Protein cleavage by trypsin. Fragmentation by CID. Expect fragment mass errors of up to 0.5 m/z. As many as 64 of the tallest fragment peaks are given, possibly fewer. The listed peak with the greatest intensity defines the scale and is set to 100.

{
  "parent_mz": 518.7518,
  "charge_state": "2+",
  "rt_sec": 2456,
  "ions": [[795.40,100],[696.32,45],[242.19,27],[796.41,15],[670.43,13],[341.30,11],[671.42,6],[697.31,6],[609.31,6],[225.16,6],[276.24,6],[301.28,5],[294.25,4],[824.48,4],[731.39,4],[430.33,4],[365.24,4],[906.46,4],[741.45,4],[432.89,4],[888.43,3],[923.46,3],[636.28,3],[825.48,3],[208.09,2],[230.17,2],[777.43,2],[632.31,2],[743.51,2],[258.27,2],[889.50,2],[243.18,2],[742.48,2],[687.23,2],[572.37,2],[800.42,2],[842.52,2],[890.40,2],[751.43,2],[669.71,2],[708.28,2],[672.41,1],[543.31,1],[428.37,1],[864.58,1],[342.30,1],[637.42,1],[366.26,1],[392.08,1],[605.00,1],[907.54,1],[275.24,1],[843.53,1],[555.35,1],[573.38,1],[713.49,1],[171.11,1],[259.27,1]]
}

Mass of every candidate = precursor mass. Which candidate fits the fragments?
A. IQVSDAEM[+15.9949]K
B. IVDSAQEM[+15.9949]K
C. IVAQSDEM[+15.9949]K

Which one? A, IQVSDAEM[+15.9949]K. Per candidate, the matched b and y ions number 11 for A, 6 for B and 5 for C.

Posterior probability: 98%
Marked peaks:
225.16,b2-NH3
242.19,b2
276.24,y2-H2O
294.25,y2
341.30,b3
609.31,y5
696.32,y6
697.31,y6 13C
743.51,b7
777.43,y7-H2O
795.40,y7
796.41,y7 13C
906.46,y8-NH3
907.54,y8-NH3 13C
923.46,y8